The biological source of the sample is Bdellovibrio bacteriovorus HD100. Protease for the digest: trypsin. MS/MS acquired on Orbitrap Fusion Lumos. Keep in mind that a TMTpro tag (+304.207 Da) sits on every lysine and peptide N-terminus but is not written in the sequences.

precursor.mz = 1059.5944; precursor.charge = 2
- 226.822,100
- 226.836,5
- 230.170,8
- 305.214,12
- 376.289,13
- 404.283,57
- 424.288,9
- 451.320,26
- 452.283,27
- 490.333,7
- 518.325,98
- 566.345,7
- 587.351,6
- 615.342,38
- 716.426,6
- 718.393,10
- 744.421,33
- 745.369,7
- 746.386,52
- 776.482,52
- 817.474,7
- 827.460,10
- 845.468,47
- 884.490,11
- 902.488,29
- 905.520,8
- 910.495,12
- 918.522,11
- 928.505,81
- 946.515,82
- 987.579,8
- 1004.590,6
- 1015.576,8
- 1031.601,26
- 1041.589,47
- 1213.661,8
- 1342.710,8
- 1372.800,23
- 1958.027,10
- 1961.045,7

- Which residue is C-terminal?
  That is lysine (K).

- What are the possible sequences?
  - FYMPGTLVEPLDK [99%]

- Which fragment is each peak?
  y1 = 451.320; y2 = 566.345; y4 = 776.482; y5 = 905.520; y6 = 1004.590; y10 = 1372.800; b1 = 452.283; b2 = 615.342; b3 = 746.386; b8 = 1213.661; b9 = 1342.710; y6-NH3 = 987.579; a1 = 424.288; a2 = 587.351; a3 = 718.393; intact tag = 305.214

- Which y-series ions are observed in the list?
  y1, y2, y4, y5, y6 and y10.

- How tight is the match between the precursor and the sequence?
  Error +0.7 ppm vs. calculated m/z 1059.5937.

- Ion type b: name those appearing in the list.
  b1, b2, b3, b8 and b9.